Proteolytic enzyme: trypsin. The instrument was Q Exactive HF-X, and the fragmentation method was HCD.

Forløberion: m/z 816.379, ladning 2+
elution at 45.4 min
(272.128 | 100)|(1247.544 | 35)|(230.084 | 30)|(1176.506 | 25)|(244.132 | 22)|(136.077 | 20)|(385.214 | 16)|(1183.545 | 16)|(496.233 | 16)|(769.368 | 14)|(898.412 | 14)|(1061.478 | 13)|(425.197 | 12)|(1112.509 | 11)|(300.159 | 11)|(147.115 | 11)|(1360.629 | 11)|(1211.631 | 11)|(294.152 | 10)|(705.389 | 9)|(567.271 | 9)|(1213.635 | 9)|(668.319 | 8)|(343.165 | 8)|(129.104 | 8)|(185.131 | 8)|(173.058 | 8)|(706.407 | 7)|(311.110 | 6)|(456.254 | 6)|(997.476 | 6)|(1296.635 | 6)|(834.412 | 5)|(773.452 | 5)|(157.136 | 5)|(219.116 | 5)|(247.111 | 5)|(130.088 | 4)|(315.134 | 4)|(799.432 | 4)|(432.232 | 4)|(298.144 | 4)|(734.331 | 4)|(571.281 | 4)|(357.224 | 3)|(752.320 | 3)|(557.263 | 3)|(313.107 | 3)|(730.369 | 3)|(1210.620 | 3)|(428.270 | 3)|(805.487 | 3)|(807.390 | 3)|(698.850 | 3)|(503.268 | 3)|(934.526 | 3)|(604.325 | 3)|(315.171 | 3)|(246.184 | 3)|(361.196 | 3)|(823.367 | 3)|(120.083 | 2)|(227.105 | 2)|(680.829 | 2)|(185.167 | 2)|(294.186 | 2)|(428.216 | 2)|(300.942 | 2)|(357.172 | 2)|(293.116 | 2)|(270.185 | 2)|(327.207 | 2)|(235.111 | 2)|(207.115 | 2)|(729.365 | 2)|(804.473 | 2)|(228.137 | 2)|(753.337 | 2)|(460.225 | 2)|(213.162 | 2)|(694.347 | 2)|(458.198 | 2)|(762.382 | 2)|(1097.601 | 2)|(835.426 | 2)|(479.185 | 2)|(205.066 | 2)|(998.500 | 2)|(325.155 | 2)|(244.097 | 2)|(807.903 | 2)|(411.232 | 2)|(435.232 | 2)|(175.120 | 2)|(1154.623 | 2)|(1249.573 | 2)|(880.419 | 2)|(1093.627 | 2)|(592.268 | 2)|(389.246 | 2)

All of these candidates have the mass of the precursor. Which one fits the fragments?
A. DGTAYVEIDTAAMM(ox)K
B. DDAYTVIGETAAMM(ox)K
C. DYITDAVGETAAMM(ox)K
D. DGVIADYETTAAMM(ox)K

Which one? D, DGVIADYETTAAMM(ox)K. Count the b and y ions that match: 7 for A, 6 for B, 6 for C and 17 for D.

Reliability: very likely
Fragment annotation: 147.115: y1 +K, 294.152: y2 +M(ox), 425.197: y3 +M, 496.233: y4 +A, 567.271: y5 +A, 668.319: y6 +T, 769.368: y7 +T, 898.412: y8 +E, 1061.478: y9 +Y, 1176.506: y10 +D, 1247.544: y11 +A, 1360.629: y12 +I, 173.058: b2 +DG, 272.128: b3 +V, 385.214: b4 +I, 456.254: b5 +A, 571.281: b6 +D, 129.104: y1-H2O, 130.088: y1-NH3, 361.196: y3-CH4SO, 432.232: y4-CH4SO, 503.268: y5-CH4SO, 604.325: y6-CH4SO, 834.412: y8-CH4SO, 997.476: y9-CH4SO, 1112.509: y10-CH4SO, 1183.545: y11-CH4SO, 1296.635: y12-CH4SO, 244.132: a3, 157.136: int IA-CO, 185.131: int IA, 185.167: int VI-CO, 213.162: int VI, 270.185: int GVI, 293.116: int YE, 300.159: int IAD, 479.185: int ADYE, 136.077: Imm-Y